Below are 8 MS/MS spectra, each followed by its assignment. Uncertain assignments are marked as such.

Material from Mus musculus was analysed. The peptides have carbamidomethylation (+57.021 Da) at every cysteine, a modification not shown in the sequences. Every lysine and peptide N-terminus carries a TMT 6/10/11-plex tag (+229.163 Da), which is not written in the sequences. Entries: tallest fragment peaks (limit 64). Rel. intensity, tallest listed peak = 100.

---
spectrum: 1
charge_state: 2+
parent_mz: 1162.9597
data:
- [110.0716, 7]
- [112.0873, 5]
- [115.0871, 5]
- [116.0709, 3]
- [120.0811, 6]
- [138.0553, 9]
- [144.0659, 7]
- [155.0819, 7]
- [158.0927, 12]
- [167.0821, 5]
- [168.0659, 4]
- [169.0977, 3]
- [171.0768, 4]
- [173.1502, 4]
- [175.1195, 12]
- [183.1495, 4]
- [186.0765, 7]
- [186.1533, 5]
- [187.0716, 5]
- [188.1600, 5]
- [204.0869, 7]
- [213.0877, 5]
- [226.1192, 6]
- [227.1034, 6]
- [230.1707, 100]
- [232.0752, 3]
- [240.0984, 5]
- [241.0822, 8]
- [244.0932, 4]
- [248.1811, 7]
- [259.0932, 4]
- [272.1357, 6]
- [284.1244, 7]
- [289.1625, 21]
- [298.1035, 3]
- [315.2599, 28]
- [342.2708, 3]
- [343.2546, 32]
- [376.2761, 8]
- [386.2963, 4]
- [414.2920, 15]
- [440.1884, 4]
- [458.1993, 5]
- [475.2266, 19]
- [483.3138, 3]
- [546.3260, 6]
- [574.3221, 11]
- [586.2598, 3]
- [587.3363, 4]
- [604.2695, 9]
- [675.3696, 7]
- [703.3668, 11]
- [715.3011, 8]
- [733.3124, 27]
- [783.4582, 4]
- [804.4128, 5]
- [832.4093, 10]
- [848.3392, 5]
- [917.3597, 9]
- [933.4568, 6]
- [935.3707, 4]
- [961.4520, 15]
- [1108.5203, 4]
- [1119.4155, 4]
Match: IACEEEFS(+79.97)DSDEEGEGGR
Conf.: likely, 65%
Runners-up: IACEEEFSDS(+79.97)DEEGEGGR (long shot, 30%)
Assignments, taking the likeliest candidate: 230.1707 cleaved tag, 343.2546 b1, 315.2599 a1, 733.3124 y7, 289.1625 y3, 475.2266 y5, 961.4520 b6, 414.2920 b2, 158.0927 y1-NH3, 175.1195 y1, 574.3221 b3, 703.3668 b4, 832.4093 b5, 604.2695 y6, 917.3597 y9-H2O, 715.3011 y7-H2O, 241.0822 int(EE-H2O), 675.3696 a4, 546.3260 a3, 933.4568 a6, 120.0811 Imm-F, 272.1357 y3-NH3, 848.3392 y8, 187.0716 int(EG), 458.1993 y5-NH3, 804.4128 a5, 112.0873 Imm-R-NH3, 259.0932 int(EE), 935.3707 y9, 1108.5203 b7, 1119.4155 y11-H3PO4, 386.2963 a2, 244.0932 int(GEG), 232.0752 int(AC), 586.2598 y6-H2O

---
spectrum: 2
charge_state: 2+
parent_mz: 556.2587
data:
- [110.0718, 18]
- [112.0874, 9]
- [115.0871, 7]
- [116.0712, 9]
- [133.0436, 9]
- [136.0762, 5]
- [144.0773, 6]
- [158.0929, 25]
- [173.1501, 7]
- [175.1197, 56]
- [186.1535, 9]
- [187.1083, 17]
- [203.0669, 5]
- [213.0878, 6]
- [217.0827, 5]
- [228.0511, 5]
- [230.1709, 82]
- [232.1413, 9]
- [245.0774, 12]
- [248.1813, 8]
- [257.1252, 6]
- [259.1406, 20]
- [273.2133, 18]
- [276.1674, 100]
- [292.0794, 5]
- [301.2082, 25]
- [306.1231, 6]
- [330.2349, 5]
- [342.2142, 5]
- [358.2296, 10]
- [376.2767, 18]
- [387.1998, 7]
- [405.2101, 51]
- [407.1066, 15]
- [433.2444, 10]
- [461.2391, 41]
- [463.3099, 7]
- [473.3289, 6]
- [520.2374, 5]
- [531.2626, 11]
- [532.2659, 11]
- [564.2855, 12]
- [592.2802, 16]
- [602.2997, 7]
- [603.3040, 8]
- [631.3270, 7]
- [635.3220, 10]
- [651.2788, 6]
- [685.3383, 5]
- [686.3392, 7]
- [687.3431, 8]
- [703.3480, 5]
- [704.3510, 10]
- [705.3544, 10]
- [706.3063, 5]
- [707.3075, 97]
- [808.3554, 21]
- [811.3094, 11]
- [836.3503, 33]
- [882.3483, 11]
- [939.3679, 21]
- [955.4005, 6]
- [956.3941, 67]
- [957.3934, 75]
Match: ACMN(+0.98)ETR
Conf.: near certain, 99%
Runners-up: nothing close
PTMs: deamidation on N4
Bonds covered: 6 of 6
Assignments: 276.1674 y2, 707.3075 b4, 230.1709 cleaved tag, 175.1197 y1, 405.2101 y3, 461.2391 b2, 836.3503 b5, 158.0929 y1-NH3, 301.2082 b1, 808.3554 a5, 259.1406 y2-NH3, 273.2133 a1, 592.2802 b3, 407.1066 int(CMN(+0.98)), 245.0774 int(N(+0.98)E), 564.2855 a3, 811.3094 y6, 433.2444 a2, 112.0874 Imm-R-NH3, 133.0436 Imm-C(cam), 387.1998 y3-H2O, 651.2788 y5, 292.0794 int(CM), 217.0827 int(N(+0.98)E-CO), 520.2374 y4

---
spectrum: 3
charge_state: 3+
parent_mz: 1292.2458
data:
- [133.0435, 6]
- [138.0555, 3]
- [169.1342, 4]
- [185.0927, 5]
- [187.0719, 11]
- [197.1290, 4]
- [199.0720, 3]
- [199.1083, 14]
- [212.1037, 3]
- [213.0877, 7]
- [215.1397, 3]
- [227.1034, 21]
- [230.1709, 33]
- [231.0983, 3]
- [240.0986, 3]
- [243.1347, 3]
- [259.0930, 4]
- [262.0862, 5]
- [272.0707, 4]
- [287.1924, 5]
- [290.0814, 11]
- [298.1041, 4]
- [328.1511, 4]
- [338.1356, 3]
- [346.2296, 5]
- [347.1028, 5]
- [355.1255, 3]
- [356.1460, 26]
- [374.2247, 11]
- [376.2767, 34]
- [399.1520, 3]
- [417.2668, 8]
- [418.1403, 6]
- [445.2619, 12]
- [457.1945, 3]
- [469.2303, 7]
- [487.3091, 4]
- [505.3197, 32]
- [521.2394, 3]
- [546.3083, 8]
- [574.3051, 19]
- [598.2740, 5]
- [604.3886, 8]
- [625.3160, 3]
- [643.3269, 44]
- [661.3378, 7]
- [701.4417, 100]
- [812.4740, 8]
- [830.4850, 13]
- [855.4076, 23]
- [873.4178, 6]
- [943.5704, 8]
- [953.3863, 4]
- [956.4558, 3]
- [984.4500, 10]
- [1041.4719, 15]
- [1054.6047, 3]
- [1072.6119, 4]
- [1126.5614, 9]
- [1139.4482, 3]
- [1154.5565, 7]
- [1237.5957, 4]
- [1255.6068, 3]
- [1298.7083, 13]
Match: no peptide assigned

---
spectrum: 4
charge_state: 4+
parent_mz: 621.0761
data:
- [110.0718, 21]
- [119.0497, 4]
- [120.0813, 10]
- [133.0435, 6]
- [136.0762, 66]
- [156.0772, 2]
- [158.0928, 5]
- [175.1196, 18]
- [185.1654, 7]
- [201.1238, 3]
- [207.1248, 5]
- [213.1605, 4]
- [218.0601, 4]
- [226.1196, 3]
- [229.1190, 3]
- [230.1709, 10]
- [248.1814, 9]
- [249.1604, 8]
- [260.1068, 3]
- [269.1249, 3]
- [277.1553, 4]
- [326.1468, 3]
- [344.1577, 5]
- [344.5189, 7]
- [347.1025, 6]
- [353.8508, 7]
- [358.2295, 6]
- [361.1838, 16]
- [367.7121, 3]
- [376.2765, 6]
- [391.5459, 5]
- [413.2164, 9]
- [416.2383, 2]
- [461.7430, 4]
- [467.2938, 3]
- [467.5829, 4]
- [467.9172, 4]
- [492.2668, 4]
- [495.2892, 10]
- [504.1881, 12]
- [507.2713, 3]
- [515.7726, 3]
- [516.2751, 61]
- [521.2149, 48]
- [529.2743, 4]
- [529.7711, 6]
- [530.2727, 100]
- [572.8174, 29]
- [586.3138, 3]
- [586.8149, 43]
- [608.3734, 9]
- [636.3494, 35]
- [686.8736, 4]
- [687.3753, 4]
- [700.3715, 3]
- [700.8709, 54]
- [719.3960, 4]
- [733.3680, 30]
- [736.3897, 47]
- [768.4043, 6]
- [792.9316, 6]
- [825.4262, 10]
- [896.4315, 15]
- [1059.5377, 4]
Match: QHLCGPHLVEALYLVCGER picked at isotope +1
Conf.: near certain, 99%
Runners-up: nothing close
PTMs: only the fixed ones
Bonds covered: 16 of 18
Assignments: 530.2727 b7(2+), 136.0762 Imm-Y, 700.8709 b10(2+), 521.2149 y4, 736.3897 b11(2+), 586.8149 b8(2+), 636.3494 b9(2+), 733.3680 y6, 110.0718 Imm-H, 175.1196 y1, 361.1838 y3, 896.4315 y7, 504.1881 y4-NH3, 825.4262 b5, 495.2892 b2, 230.1709 cleaved tag, 413.2164 b5(2+), 608.3734 b3, 249.1604 int(LY-CO), 185.1654 int(LV-CO), 353.8508 b7(3+), 768.4043 b4, 358.2295 b1, 347.1025 int(CGE), 133.0435 Imm-C(cam), 792.9316 b12(2+), 158.0928 y1-NH3, 391.5459 b8(3+), 344.1577 y3-NH3, 277.1553 int(LY), 461.7430 b6(2+), 467.9172 b10(3+) M+1, 467.5829 b10(3+), 1059.5377 b7, 218.0601 int(CG), 213.1605 int(LV), 260.1068 int(VC), 229.1190 int(VE), 201.1238 int(VE-CO), 467.2938 a2

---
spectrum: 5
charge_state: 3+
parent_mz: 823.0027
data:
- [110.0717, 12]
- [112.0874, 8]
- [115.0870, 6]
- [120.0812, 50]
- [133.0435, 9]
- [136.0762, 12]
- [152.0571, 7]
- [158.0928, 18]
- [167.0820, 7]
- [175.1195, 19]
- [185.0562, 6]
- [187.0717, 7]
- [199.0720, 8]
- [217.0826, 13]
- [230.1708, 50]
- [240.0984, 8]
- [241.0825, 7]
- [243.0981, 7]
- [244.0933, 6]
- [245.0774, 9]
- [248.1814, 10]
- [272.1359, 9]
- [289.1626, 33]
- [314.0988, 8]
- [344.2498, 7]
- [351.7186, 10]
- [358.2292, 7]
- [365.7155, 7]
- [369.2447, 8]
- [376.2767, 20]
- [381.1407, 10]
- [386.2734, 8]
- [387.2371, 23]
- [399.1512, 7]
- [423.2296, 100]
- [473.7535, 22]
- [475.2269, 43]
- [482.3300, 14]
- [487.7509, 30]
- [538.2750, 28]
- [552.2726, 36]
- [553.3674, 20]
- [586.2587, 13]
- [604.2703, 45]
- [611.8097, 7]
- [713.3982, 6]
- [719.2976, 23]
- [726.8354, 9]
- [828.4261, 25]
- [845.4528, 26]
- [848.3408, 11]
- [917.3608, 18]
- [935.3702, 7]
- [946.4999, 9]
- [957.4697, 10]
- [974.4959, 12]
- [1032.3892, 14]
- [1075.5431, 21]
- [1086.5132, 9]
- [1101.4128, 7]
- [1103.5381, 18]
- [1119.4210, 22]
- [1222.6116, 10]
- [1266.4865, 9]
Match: RIACDEEFSDS(+79.97)EDEGEGGR
Conf.: near certain, 98%
Runners-up: nothing close
PTMs: phosphorylation on S11
Bonds covered: 12 of 18
Assignments: 423.2296 b5(2+), 230.1708 cleaved tag, 120.0812 Imm-F, 604.2703 y6, 475.2269 y5, 552.2726 b7(2+), 289.1626 y3, 487.7509 b6(2+), 845.4528 b5, 828.4261 b5-NH3, 719.2976 y7, 1119.4210 y11-H3PO4, 1075.5431 a7, 553.3674 b3-NH3, 175.1195 y1, 1103.5381 b7, 917.3608 y9-H3PO4, 158.0928 y1-NH3, 482.3300 b2-NH3, 1032.3892 y10-H3PO4, 217.0826 int(DE-CO), 586.2587 y6-H2O, 974.4959 b6, 848.3408 y8, 957.4697 b6-NH3, 1266.4865 y12-H3PO4, 1086.5132 b7-NH3, 245.0774 int(DE), 272.1359 y3-NH3, 946.4999 a6, 133.0435 Imm-C(cam), 726.8354 b10(2+), 386.2734 b1, 112.0874 Imm-R-NH3, 365.7155 b4(2+), 187.0717 int(EG), 713.3982 b4-NH3, 244.0933 int(GEG)

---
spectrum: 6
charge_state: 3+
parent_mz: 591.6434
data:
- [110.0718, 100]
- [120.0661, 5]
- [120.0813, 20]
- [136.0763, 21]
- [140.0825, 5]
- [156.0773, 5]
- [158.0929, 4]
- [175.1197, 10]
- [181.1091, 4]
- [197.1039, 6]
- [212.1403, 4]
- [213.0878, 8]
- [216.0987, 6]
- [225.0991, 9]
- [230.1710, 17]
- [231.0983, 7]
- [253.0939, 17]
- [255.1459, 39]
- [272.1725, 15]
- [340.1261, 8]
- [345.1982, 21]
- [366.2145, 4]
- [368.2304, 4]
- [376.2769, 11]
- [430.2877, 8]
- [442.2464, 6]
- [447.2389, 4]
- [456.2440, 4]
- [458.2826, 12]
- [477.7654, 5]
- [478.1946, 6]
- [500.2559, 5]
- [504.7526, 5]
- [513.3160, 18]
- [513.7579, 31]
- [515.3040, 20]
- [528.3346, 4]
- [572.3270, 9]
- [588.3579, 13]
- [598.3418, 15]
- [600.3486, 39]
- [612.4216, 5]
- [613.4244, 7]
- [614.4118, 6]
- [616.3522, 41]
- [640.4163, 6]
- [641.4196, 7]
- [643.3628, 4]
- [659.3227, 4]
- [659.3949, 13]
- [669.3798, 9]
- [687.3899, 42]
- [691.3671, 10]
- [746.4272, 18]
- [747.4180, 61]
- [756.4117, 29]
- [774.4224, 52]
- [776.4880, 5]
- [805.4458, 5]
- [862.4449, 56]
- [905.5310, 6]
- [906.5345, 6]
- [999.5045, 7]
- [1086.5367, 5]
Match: DLGTASHN(+0.98)FSGALPR
Conf.: near certain, 99%
Runners-up: nothing close
PTMs: deamidation on N8
Bonds covered: 13 of 14
Assignments: 110.0718 Imm-H, 747.4180 y7, 862.4449 y8, 774.4224 b6, 687.3899 b5, 616.3522 b4, 255.1459 y2-NH3, 600.3486 y6, 513.7579 b8(2+), 756.4117 b6-H2O, 345.1982 b1, 120.0813 Imm-F, 515.3040 b3, 513.3160 y5, 746.4272 a6, 230.1710 cleaved tag, 253.0939 int(HN(+0.98)), 272.1725 y2, 598.3418 b4-H2O, 659.3949 a5, 588.3579 a4, 458.2826 b2, 175.1197 y1, 225.0991 int(SH), 669.3798 b5-H2O, 340.1261 int(SHN(+0.98)), 430.2877 a2, 999.5045 y9, 197.1039 int(SH-CO), 216.0987 int(SGA), 504.7526 b8-H2O(2+), 500.2559 y9(2+), 1086.5367 y10, 368.2304 y3-NH3, 158.0929 y1-NH3, 447.2389 b7-H2O(2+), 659.3227 b11(2+), 456.2440 b7(2+)

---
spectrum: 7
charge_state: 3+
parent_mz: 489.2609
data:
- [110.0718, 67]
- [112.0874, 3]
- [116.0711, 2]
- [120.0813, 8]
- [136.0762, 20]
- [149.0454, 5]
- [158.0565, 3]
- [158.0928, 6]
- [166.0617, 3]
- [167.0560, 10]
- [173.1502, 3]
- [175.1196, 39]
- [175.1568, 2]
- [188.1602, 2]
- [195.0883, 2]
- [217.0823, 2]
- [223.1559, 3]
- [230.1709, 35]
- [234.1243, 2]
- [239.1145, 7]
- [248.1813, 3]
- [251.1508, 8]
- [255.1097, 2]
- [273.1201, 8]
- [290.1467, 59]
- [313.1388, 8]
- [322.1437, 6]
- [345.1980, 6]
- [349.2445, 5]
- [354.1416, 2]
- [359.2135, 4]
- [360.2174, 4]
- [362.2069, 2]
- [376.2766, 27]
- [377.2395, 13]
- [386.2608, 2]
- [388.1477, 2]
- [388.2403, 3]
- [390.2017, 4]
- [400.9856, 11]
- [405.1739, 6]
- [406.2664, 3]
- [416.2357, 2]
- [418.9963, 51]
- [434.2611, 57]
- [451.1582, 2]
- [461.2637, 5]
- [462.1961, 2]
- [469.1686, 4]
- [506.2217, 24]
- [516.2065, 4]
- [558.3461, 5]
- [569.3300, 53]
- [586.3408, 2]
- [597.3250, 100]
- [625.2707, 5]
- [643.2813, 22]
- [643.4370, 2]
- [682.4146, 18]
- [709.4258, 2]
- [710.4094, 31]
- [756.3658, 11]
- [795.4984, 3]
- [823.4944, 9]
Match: FGYILHTDN(+0.98)R
Conf.: near certain, 99%
Runners-up: nothing close
PTMs: deamidation on N9
Bonds covered: 9 of 9
Assignments: 597.3250 b3, 110.0718 Imm-H, 290.1467 y2, 434.2611 b2, 569.3300 a3, 175.1196 y1, 230.1709 cleaved tag, 710.4094 b4, 506.2217 y4, 643.2813 y5, 136.0762 Imm-Y, 682.4146 a4, 377.2395 b1, 756.3658 y6, 823.4944 b5, 251.1508 int(LH), 120.0813 Imm-F, 273.1201 y2-NH3, 313.1388 y5-H2O(2+), 239.1145 int(HT), 158.0928 y1-NH3, 405.1739 y3, 322.1437 y5(2+), 625.2707 y5-H2O, 349.2445 a1, 469.1686 int(HTDN(+0.98)), 406.2664 a2, 112.0874 Imm-R-NH3, 223.1559 int(LH-CO), 795.4984 a5, 388.1477 y3-NH3, 354.1416 int(HTD), 217.0823 int(TD)

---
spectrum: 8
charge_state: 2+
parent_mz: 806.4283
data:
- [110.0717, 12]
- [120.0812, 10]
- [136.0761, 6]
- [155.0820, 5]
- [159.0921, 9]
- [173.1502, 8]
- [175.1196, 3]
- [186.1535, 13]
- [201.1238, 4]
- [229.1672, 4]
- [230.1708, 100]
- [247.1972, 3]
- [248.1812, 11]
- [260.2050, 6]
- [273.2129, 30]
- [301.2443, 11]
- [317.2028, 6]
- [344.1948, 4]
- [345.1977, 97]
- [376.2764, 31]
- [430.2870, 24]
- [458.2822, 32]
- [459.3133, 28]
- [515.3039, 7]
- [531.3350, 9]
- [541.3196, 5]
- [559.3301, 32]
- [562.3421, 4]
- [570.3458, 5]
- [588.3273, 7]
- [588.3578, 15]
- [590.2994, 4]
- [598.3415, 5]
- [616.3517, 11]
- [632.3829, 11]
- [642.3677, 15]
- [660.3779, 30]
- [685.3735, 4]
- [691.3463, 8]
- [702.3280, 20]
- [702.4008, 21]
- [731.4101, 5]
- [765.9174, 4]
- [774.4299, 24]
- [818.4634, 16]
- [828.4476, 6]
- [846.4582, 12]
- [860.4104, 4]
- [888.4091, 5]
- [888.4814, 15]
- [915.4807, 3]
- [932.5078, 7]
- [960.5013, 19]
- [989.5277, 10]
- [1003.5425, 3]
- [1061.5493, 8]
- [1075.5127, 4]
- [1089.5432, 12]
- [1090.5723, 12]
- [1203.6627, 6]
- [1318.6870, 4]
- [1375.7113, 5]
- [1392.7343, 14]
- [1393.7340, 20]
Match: N(+0.98)ITTWNEM(+15.99)K
Conf.: near certain, 99%
Runners-up: nothing close
PTMs: deamidation on N1 and oxidation on M8
Bonds covered: 8 of 8
Assignments: 230.1708 cleaved tag, 345.1977 b1, 458.2822 b2, 559.3301 b3, 376.2764 y1, 660.3779 b4, 459.3133 y2-CH4SO, 774.4299 parent-CH4SO(2+), 430.2870 a2, 702.4008 y4-CH4SO, 960.5013 b6, 818.4634 a5, 642.3677 b4-H2O, 588.3578 y3-CH4SO, 888.4814 y5-CH4SO, 846.4582 b5, 1089.5432 b7, 1090.5723 y7-CH4SO, 632.3829 a4, 989.5277 y6-CH4SO, 159.0921 Imm-W, 531.3350 a3, 1061.5493 a7, 932.5078 a6, 1203.6627 y8-CH4SO, 828.4476 b5-H2O, 317.2028 a1, 541.3196 b3-H2O